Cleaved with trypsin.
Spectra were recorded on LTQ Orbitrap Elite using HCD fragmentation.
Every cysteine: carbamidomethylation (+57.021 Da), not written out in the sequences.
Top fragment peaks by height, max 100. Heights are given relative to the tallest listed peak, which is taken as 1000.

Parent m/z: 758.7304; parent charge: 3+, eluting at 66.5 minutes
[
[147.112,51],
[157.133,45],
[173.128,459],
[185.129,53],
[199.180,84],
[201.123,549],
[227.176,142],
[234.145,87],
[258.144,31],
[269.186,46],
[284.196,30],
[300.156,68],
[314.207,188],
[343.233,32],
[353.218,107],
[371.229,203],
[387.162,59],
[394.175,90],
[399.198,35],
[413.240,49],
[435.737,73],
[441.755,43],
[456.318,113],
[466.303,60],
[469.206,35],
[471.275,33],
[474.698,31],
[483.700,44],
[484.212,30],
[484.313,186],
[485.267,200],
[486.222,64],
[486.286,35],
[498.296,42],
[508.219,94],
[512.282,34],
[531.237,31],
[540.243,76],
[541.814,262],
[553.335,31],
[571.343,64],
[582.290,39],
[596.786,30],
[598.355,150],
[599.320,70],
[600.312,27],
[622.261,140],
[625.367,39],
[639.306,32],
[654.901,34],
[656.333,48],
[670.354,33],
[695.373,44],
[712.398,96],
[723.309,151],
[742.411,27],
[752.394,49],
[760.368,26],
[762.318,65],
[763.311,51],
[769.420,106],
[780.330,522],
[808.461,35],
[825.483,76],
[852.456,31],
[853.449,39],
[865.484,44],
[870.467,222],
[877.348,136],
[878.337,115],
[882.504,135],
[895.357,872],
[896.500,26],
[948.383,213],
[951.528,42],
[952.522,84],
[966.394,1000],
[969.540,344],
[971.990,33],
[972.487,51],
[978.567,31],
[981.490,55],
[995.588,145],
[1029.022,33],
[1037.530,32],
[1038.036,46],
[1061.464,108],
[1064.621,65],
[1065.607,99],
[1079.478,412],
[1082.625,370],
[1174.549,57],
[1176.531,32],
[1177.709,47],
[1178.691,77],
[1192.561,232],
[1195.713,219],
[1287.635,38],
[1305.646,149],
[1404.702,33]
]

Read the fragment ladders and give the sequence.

Charge 3+ and m/z 758.7304 put the neutral mass of the precursor at 2273.169 Da.

y series (read from the C-terminus; start 19.018, water plus a proton):
y1 147.112: +128.094 = K
y2 234.145: +87.033 = S
y3 394.175: +160.030 = C(+57.02)
y4 508.219: +114.044 = N
y5 622.261: +114.042 = N
y6 723.309: +101.048 = T
y7 780.330: +57.021 = G
y8 895.357: +115.027 = D
y9 966.394: +71.037 = A
y10 1079.478: +113.084 = L/I
y11 1192.561: +113.083 = L/I
y12 1305.646: +113.085 = L/I
y13 1404.702: +99.056 = V
Final y -> MH+: 869.47 = a gap of unknown composition

The b ladder begins at 1.007 (a proton) and is read from the N-terminus:
b2 201.123: +200.116 = possibly L/I + S, or T + V (order not shown)
b3 314.207: +113.084 = L/I
b4 371.229: +57.022 = G
b5 484.313: +113.084 = L/I
b6 571.343: +87.030 = S
b8 742.411: +171.068 = possibly G + N (order not shown)
b9 870.467: +128.056 = Q
b10 969.540: +99.073 = V
b11 1082.625: +113.085 = L/I
b12 1195.713: +113.088 = L/I

From these steps alone: (200.116 Da)LGLS(171.068 Da)QVLLLADGTNNCSK. L = Leu or Ile.

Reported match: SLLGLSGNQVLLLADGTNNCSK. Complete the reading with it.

200.116 Da is SL, whose residues add up to 200.116.
171.068 Da is GN, whose residues add up to 171.064.
Its calculated mass is 2273.169 Da, and the precursor gives 2273.169.

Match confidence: 0.99
Assignments:
mz,ion
147.112,y1
234.145,y2
394.175,y3
508.219,y4
622.261,y5
723.309,y6
780.330,y7
895.357,y8
966.394,y9
483.700,y9++
1079.478,y10
540.243,y10++
1192.561,y11
596.786,y11++
1305.646,y12
1404.702,y13
1037.530,y20++
201.123,b2
314.207,b3
371.229,b4
484.313,b5
571.343,b6
742.411,b8
870.467,b9
969.540,b10
1082.625,b11
1195.713,b12
762.318,y7-H2O
877.348,y8-H2O
878.337,y8-NH3
948.383,y9-H2O
474.698,y9-H2O++
1061.464,y10-H2O
531.237,y10-H2O++
1174.549,y11-H2O
1287.635,y12-H2O
971.990,y19-H2O++
1029.022,y20-NH3++
353.218,b4-H2O
466.303,b5-H2O
553.335,b6-H2O
852.456,b9-H2O
951.528,b10-H2O
173.128,a2
343.233,a4
456.318,a5
157.133,int LA-CO
185.129,int LA
199.180,int LL-CO
227.176,int LL
258.144,int GLS
284.196,int LLG
300.156,int LAD
387.162,int SGNQ
399.198,int GNQV
413.240,int LLAD
972.487,y19-H2O++ M+1
1038.036,y20++ M+1